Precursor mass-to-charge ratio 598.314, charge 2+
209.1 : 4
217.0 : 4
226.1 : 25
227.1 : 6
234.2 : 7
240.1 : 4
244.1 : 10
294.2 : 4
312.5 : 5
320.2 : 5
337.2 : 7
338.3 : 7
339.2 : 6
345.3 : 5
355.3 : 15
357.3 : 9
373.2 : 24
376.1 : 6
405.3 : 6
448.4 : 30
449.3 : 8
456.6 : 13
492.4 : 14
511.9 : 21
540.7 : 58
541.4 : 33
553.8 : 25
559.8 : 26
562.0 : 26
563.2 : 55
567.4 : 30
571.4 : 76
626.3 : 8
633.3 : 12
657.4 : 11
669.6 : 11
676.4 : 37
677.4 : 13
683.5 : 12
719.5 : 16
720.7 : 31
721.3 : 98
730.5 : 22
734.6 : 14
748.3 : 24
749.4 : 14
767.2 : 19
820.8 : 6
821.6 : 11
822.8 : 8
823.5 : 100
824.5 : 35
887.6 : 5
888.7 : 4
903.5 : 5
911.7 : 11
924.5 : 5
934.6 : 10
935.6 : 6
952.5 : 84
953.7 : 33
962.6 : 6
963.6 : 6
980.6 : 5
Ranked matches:
1) DKEFLDTISK, probability 99%
Formula: C53H86N12O19
Theoretical neutral mass: 1194.6132 Da
Backbone bonds with an ion: 7 of 9
Order taken from the database: T7-I8, S9-K10
Peak annotations: 217.0 y2-NH3, 226.1 b2-H2O, 234.2 y2, 244.1 b2, 345.3 a3, 355.3 b3-H2O, 373.2 b3, 448.4 y4, 449.3 y4 13C, 540.7 y9(2+), 563.2 y5, 633.3 b5, 676.4 y6, 677.4 y6 13C, 730.5 b6-H2O, 748.3 b6, 749.4 b6 13C, 823.5 y7, 824.5 y7 13C, 934.6 y8-H2O or a8, 952.5 y8, 953.7 y8 13C, 962.6 b8

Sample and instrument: The sample originates from Arabidopsis thaliana. Cleaved with trypsin. Tandem mass spectra were obtained on LTQ Orbitrap Velos. Fragment masses are of low resolution, good to about 0.5 m/z.